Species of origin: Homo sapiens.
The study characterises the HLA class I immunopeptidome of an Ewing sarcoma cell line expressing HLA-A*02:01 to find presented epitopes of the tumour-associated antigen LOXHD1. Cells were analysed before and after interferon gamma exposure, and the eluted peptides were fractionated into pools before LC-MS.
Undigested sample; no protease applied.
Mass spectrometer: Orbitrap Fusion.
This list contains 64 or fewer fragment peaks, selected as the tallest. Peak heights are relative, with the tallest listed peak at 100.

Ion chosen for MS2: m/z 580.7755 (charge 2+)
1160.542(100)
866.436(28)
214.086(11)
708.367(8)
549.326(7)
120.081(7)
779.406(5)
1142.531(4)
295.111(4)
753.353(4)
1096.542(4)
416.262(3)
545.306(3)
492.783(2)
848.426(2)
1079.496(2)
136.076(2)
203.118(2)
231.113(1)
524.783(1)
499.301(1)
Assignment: FM[+15.9949]SAYEQRI (near certain)
Modified residues: oxidation on M2
Monoisotopic mass: 1159.5332 Da
Precursor mass error: +2.8 ppm
Explained intensity: 80%
Cleavages seen: 5 of 8
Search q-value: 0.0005
Protein match: Splicing factor 3A subunit 2 (SF3A2, Q15428)
Position in protein: 151-159
Order not shown by the fragments: F1-M2, Q7-I9
Peaks accounted for:
mz,ion
120.081,immonium F
136.076,immonium Y
231.113,b2-CH4SO
295.111,b2
416.262,y3
545.306,y4
708.367,y5
779.406,y6
848.426,y7-H2O
866.436,y7
1160.542,precursor